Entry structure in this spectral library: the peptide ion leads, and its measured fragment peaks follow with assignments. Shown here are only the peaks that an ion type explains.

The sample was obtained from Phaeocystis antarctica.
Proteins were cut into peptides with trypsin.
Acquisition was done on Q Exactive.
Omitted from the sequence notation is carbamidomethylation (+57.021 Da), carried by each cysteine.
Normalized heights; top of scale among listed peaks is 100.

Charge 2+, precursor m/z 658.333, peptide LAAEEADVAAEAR
102.0551	31	imm(E)
157.1333	78	a2
158.0922	29	y1-NH3
175.1185	80	y1
185.1282	100	b2
256.1655	23	b3
517.2728	23	y5
616.3398	18	y6
731.3678	19	y7
802.4092	25	y8
931.4421	18	y9
1060.5033	37	y10
1131.5343	27	y11
Confidence: probable, 90%

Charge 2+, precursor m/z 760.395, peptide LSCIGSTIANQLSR
133.0429	50	imm(C(cam))
173.1283	24	a2
175.1187	65	y1
183.1121	17	b2-H2O
201.1231	35	b2
343.1414	45	b3-H2O
361.1526	16	b3
617.3327	22	y5
688.3726	34	y6
801.4484	18	y7
989.5305	33	y9
1046.5592	100	y10
1159.6285	26	y11
Confidence: secure, 99%

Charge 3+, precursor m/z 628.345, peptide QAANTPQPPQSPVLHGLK
130.0862	25	y1-NH3
147.1128	45	y1
200.1033	17	b2
260.1975	20	y2
271.1411	8	b3
317.2191	18	y3
323.1704	9	int PQP
410.2031	8	int PPQS
454.2781	18	y4
468.2206	19	b5-H2O
469.2036	31	b5-NH3
486.2292	19	b5
538.3195	15	y10^2+
567.3651	16	y5
586.8430	100	y11^2+
693.3360	28	b7-H2O
763.4833	37	y7
850.5162	22	y8
1075.6326	28	y10
1172.6783	37	y11
Confidence: secure, 99%